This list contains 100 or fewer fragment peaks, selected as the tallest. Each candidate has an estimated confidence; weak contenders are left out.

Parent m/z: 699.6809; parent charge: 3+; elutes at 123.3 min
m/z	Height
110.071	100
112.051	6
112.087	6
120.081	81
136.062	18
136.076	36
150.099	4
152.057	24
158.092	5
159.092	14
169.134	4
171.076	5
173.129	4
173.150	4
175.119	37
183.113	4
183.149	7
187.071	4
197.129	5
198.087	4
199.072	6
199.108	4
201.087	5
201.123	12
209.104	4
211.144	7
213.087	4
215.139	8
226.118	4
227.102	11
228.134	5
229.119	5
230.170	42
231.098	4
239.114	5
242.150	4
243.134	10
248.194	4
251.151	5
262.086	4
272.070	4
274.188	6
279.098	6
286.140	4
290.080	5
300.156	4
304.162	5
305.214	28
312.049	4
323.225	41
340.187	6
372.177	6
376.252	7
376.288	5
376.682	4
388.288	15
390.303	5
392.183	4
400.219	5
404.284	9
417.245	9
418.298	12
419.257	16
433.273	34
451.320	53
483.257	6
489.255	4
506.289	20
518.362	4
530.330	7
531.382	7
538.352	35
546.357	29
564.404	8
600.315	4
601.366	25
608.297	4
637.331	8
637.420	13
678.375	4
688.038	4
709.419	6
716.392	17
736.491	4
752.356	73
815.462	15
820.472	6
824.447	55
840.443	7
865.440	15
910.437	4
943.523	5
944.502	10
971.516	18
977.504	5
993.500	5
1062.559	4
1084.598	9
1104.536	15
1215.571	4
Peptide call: (+304.21)-NSMDIQC(+57.02)EVDALLER, confident, 99%
Elemental formula: C80[13C]7H146N22[15N]2O31S2 | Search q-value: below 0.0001 | Source protein: Kinesin-like protein KIF23 (KIF23, Q02241) | Protein's organism: Homo sapiens | Observed mass: 2096.021 Da
Peak annotations: 112.087 imm R-NH3; 158.092 y1-NH3; 175.119 y1; 286.140 internal VDA; 300.156 internal DAL; 304.162 y2; 305.214 intact tag; 400.219 y3-NH3; 417.245 y3; 419.257 b1; 506.289 b2; 530.330 y4; 601.366 y5; 637.331 b3; 716.392 y6; 752.356 b4; 815.462 y7; 865.440 b5; 944.502 y8; 993.500 b6; 1104.536 y9; 1215.571 y10-NH3

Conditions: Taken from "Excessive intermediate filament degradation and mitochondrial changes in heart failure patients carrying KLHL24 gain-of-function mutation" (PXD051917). The sample was taken from Homo sapiens. Proteins were proteolysed with trypsin. Setup: Orbitrap Exploris 480, HCD.